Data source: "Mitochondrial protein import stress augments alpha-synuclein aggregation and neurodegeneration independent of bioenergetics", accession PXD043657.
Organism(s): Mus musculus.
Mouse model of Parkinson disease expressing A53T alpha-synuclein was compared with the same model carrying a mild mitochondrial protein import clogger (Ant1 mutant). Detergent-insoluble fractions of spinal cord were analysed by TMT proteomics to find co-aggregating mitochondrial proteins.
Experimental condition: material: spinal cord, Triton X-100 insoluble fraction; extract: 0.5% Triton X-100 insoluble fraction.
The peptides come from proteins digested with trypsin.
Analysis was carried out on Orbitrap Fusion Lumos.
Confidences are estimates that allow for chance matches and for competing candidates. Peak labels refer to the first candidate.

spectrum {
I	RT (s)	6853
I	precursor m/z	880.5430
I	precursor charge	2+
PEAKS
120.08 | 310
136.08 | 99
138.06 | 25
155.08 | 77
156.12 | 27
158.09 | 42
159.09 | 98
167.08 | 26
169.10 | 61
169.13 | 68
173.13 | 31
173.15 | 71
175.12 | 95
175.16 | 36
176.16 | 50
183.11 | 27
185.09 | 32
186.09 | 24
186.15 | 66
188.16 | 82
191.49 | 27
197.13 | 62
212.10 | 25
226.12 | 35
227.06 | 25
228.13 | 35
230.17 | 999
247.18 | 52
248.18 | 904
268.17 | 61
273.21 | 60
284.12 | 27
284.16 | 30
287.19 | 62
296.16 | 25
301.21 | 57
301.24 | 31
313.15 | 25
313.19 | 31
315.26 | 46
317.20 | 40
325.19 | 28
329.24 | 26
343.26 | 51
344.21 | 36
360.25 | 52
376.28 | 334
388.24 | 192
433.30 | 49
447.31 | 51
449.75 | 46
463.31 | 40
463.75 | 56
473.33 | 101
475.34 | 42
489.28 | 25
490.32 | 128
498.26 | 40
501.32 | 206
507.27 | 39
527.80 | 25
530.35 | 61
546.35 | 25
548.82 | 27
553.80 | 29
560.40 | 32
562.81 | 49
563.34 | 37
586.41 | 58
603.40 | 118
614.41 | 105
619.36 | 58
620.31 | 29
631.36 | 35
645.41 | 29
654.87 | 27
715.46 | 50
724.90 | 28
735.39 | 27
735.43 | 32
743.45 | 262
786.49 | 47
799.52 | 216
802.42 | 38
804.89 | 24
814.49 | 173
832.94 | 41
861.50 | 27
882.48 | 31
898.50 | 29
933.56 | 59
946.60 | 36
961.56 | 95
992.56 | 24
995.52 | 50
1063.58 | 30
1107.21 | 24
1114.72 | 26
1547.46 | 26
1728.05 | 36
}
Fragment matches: 120.08 = imm F | 228.13 = internal LGG | 230.17 = cleaved tag | 287.19 = b1 | 360.25 = a2 | 376.28 = y1 | 388.24 = b2 | 433.30 = y2 | 473.33 = a3 | 490.32 = y3 | 501.32 = b3 | 586.41 = a4 | 603.40 = y4 | 614.41 = b4 | 715.46 = a5 | 743.45 = b5 | 786.49 = a6 | 799.52 = y6 | 814.49 = b6 | 933.56 = a7 | 946.60 = y7 | 961.56 = b7
Proposed peptides:
#1 (tmt)-GTLIEAFPVLGGK(tmt) | very high
PTMs: a TMT 6/10/11-plex tag on the N-terminus and a TMT 6/10/11-plex tag on K13 | Theoretical neutral mass: 1759.0650 Da | Error: +3.7 ppm | Bonds covered: 11 of 12 | Protein: Tripeptidyl-peptidase 2 (Tpp2, Q64514) | Location: 716-728 | Neutral mass: 1759.071 Da | Order taken from the database: P8-V9